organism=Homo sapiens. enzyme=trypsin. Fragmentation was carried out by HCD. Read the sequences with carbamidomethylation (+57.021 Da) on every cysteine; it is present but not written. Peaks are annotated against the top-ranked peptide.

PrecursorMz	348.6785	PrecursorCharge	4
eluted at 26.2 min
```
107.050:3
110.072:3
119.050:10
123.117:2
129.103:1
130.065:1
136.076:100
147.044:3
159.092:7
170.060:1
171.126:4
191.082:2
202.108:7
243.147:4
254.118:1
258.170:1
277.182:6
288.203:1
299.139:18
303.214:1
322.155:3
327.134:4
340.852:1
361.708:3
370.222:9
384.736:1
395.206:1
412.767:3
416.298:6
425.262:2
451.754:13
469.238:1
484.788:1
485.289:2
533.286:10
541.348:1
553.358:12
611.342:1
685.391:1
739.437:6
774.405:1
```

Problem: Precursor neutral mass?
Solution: 1390.685 Da [(m/z − 1.00728) × 4].

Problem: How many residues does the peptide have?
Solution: 9 amino acid residues.

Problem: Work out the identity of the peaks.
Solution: {"303.214": "y2+", "416.298": "y3+", "553.358": "y4+", "277.182": "y4++", "739.437": "y5+", "370.222": "y5++", "451.754": "y6++", "533.286": "y7++", "327.134": "b2+", "129.103": "y1-H2O+", "361.708": "y5-NH3++", "299.139": "a2+", "110.072": "H immonium", "136.076": "Y immonium", "159.092": "W immonium"}

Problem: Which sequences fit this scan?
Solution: YYYYWHLRK (0.99)

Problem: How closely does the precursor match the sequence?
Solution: With a calculated m/z of 348.6778, the error comes to +1.9 ppm.